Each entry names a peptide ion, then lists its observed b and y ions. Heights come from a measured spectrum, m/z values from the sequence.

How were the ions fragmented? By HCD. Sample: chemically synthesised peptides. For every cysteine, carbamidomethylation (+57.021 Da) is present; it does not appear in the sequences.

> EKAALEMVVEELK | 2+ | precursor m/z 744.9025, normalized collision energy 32
147.113; 20 (y(1))
258.145; 26 (b(2))
260.197; 28 (y(2))
329.182; 52 (b(3))
389.239; 16 (y(3))
400.219; 17 (b(4))
513.303; 10 (b(5))
518.282; 32 (y(4))
615.308; 18 (b(11)^2)
616.334; 2 (y(11)^2)
617.350; 39 (y(5))
642.346; 6 (b(6))
680.381; 22 (y(12)^2)
716.419; 27 (y(6))
773.386; 6 (b(7))
847.459; 46 (y(7))
872.455; 8 (b(8))
971.523; 6 (b(9))
976.502; 80 (y(8))
1089.586; 69 (y(9))
1100.566; 8 (b(10))
1160.623; 69 (y(10))
1229.608; 9 (b(11))
1231.660; 100 (y(11))

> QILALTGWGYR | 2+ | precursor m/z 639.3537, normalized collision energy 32
175.119; 8 (y(1))
242.150; 28 (b(2))
355.234; 11 (b(3))
395.204; 9 (y(3))
426.271; 6 (b(4))
581.283; 8 (y(4))
638.305; 39 (y(5))
739.352; 76 (y(6))
852.436; 55 (y(7))
923.473; 69 (y(8))
1036.557; 100 (y(9))
1149.641; 4 (y(10))

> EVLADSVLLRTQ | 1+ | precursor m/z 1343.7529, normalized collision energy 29
404.225; 2 (y(3))
517.309; 3 (y(4))
615.298; 2 (b(6))
630.393; 2 (y(5))
714.367; 4 (b(7))
816.494; 100 (y(7))
827.451; 6 (b(8))
931.521; 3 (y(8))
1096.636; 9 (b(10))
1197.684; 9 (b(11))
1214.710; 7 (y(11))

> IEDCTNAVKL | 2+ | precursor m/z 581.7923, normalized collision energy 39
132.102; 10 (y(1))
243.134; 38 (b(2))
260.197; 100 (y(2))
358.161; 11 (b(3))
359.265; 14 (y(3))
430.302; 12 (y(4))
544.345; 9 (y(5))
645.393; 11 (y(6))
804.319; 5 (b(7))
805.424; 15 (y(7))
920.451; 32 (y(8))
1031.483; 7 (b(9))
1049.493; 25 (y(9))

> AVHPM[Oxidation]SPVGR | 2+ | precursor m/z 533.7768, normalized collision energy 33
171.113; 2 (b(2))
175.119; 4 (y(1))
232.140; 1 (y(2))
308.172; 77 (b(3))
380.195; 22 (y(7)^2)
428.262; 5 (y(4))
448.724; 48 (y(8)^2)
498.258; 4 (y(9)^2)
515.294; 10 (y(5))
639.292; 2 (b(6))
662.329; 6 (y(6))
759.382; 100 (y(7))
835.413; 1 (b(8))
892.435; 1 (b(9))
896.441; 5 (y(8))

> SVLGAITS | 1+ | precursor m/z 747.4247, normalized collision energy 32
187.108; 36 (b(2))
207.098; 26 (y(2))
300.192; 14 (b(3))
320.182; 7 (y(3))
357.213; 40 (b(4))
391.219; 1 (y(4))
428.250; 100 (b(5))
448.240; 3 (y(5))
541.334; 12 (b(6))
561.324; 5 (y(6))
642.382; 8 (b(7))

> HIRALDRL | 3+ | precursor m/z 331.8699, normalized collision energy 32
132.102; 27 (y(1))
202.119; 5 (y(3)^2)
204.129; 7 (b(3)^2)
251.150; 8 (b(2))
288.203; 14 (y(2))
294.179; 54 (y(5)^2)
353.703; 9 (b(6)^2)
372.230; 100 (y(6)^2)
403.230; 18 (y(3))
428.772; 30 (y(7)^2)
516.314; 7 (y(4))
587.351; 15 (y(5))

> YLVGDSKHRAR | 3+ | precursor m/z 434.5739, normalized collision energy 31
175.119; 5 (y(1))
277.155; 10 (b(2))
377.725; 23 (y(6)^2)
435.239; 9 (y(7)^2)
463.749; 34 (y(8)^2)
513.284; 100 (y(9)^2)
539.316; 3 (y(4))
569.826; 23 (y(10)^2)

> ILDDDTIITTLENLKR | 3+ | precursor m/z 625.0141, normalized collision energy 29
175.119; 3 (y(1))
227.175; 17 (b(2))
303.214; 2 (y(2))
342.202; 3 (b(3))
416.298; 2 (y(3))
487.785; 4 (y(8)^2)
530.341; 5 (y(4))
544.327; 7 (y(9)^2)
600.869; 6 (y(10)^2)
651.393; 8 (y(11)^2)
659.383; 10 (y(5))
673.304; 8 (b(6))
708.906; 8 (y(12)^2)
766.420; 14 (y(13)^2)
772.468; 11 (y(6))
786.388; 2 (b(7))
823.933; 100 (y(14)^2)
873.515; 17 (y(7))
880.475; 49 (y(15)^2)
974.563; 47 (y(8))
1087.647; 40 (y(9))
1200.731; 7 (y(10))
1301.779; 2 (y(11))

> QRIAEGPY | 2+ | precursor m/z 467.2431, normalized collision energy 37
182.081; 3 (y(1))
279.134; 56 (y(2))
285.167; 16 (b(2))
336.155; 8 (y(3))
398.251; 7 (b(3))
469.288; 12 (b(4))
598.331; 33 (b(5))
655.352; 100 (b(6))

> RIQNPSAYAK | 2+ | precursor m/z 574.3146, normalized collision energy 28
147.113; 53 (y(1))
218.150; 53 (y(2))
348.693; 5 (b(6)^2)
381.213; 29 (y(3))
384.212; 7 (b(7)^2)
398.251; 5 (b(3))
452.250; 8 (y(4))
465.743; 11 (b(8)^2)
501.262; 4 (b(9)^2)
512.294; 20 (b(4))
609.347; 3 (b(5))
636.335; 12 (y(6))
696.379; 11 (b(6))
750.378; 6 (y(7))
767.416; 100 (b(7))
878.437; 3 (y(8))
930.479; 80 (b(8))
991.521; 4 (y(9))
1001.516; 73 (b(9))

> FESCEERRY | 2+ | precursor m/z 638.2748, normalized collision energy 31
182.081; 9 (y(1))
277.118; 41 (b(2))
312.167; 7 (y(4)^2)
338.182; 8 (y(2))
364.150; 6 (b(3))
376.688; 2 (y(5)^2)
456.703; 6 (y(6)^2)
494.283; 25 (y(3))
500.219; 100 (y(7)^2)
547.738; 23 (b(8)^2)
564.741; 10 (y(8)^2)
623.326; 7 (y(4))
653.224; 4 (b(5))
938.367; 4 (b(7))
999.431; 4 (y(7))

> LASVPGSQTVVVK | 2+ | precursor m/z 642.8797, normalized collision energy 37
147.113; 11 (y(1))
185.128; 72 (b(2))
246.181; 11 (y(2))
272.160; 64 (b(3))
345.250; 8 (y(3))
444.318; 8 (y(4))
457.769; 42 (y(9)^2)
545.366; 8 (y(5))
673.424; 3 (y(6))
760.456; 7 (y(7))
817.478; 19 (y(8))
914.531; 100 (y(9))
1013.599; 3 (y(10))
1100.631; 4 (y(11))

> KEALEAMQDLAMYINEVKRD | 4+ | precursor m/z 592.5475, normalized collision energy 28
134.045; 4 (y(1))
258.145; 2 (b(2))
290.146; 5 (y(2))
321.676; 5 (b(6)^2)
329.182; 4 (b(3))
380.701; 2 (y(6)^2)
387.197; 5 (b(7)^2)
389.866; 2 (y(9)^3)
418.241; 3 (y(3))
437.243; 9 (y(7)^2)
442.266; 8 (b(4))
451.239; 5 (y(11)^3)
508.740; 14 (b(9)^2)
517.309; 3 (y(4))
518.775; 27 (y(8)^2)
532.268; 8 (y(13)^3)
565.282; 5 (b(10)^2)
571.309; 18 (b(5))
575.948; 5 (y(14)^3)
584.295; 60 (y(9)^2)
619.814; 100 (y(10)^2)
642.346; 74 (b(6))
646.352; 3 (y(5))
676.356; 33 (y(11)^2)
733.869; 79 (y(12)^2)
745.382; 1 (b(19)^3)
760.395; 11 (y(6))
773.386; 28 (b(7))
797.898; 41 (y(13)^2)
863.419; 5 (y(14)^2)
873.479; 8 (y(7))
898.937; 2 (y(15)^2)
901.445; 3 (b(8))
1016.472; 17 (b(9))
1036.542; 6 (y(8))
1167.583; 2 (y(9))